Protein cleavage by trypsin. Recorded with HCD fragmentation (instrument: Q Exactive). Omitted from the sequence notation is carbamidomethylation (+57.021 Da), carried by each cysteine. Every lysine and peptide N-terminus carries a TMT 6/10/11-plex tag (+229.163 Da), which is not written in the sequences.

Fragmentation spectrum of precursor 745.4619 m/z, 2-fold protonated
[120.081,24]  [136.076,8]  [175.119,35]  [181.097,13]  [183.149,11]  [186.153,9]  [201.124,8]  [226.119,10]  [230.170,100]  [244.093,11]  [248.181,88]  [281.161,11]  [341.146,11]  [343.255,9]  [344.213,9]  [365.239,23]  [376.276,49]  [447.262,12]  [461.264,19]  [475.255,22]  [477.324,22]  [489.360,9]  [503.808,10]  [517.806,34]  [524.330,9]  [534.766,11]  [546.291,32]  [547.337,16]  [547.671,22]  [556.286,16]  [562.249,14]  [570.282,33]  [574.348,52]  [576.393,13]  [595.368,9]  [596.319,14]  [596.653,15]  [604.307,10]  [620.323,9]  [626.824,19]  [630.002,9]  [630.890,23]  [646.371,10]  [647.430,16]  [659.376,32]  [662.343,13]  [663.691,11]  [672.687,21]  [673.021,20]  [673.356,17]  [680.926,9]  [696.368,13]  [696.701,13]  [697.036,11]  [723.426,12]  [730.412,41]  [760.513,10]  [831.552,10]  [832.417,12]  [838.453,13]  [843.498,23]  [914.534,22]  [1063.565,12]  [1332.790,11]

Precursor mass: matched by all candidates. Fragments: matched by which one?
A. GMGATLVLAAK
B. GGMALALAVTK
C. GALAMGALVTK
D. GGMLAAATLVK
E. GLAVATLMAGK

It's B: GGMALALAVTK. Matches (b and y ions) = 3 for A, 13 for B, 6 for C, 7 for D and 1 for E.

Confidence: firm, 99%
What each peak is:
ion	m/z
y1	376.276
y2	477.324
y3	576.393
y4	647.430
y5	760.513
y6	831.552
b2	344.213
b3	475.255
b4	546.291
b5	659.376
b6	730.412
b7	843.498
b8	914.534
a3	447.262
whole tag	230.170